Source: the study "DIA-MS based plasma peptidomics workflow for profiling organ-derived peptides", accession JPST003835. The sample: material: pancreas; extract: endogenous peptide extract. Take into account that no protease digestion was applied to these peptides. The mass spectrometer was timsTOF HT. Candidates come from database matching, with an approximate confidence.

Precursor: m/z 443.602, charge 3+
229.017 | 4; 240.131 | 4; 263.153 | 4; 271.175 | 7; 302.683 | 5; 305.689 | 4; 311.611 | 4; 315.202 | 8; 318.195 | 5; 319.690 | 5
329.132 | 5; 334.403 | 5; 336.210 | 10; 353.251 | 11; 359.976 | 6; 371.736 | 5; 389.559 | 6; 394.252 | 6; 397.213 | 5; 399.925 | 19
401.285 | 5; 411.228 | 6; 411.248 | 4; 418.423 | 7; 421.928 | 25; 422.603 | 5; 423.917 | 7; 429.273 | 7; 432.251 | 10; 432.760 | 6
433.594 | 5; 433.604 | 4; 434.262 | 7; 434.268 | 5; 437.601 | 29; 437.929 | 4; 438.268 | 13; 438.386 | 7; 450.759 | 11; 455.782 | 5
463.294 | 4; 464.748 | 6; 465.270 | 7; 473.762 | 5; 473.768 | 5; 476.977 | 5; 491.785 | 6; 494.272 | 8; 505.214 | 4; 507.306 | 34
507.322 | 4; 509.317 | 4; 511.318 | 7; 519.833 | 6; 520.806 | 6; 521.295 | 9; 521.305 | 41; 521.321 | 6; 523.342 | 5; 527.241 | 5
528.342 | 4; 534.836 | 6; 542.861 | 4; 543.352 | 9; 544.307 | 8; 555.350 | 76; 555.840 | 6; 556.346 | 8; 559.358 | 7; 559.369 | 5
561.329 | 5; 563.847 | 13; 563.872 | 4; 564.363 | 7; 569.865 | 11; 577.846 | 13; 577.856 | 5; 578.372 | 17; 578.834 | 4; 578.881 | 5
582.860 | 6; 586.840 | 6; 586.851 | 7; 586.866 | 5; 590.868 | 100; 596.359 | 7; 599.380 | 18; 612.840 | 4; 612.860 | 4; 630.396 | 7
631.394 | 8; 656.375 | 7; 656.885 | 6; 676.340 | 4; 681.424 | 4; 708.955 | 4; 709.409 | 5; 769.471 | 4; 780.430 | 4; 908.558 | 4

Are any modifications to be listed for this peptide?
Negative.

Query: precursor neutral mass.
The calculation (m/z − 1.00728) × 3 returns 1327.784 Da.

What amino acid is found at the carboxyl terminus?
R, arginine.

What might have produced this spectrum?
MAAIRRASAILR
Confidence: 99%

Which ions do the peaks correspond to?
263.153 -> b5-H2O++, 271.175 -> y2-NH3, 399.925 -> y11+++, 401.285 -> y3, 437.601 -> precursor-H2O+++, 437.929 -> precursor-NH3+++, 463.294 -> y8-NH3++, 519.833 -> y9-NH3++, 521.305 -> b10++, 528.342 -> y9++, 555.350 -> y10-NH3++, 559.358 -> y5, 563.872 -> y10++, 577.846 -> b11++, 590.868 -> y11-NH3++, 599.380 -> y11++, 630.396 -> y6, 769.471 -> y7-NH3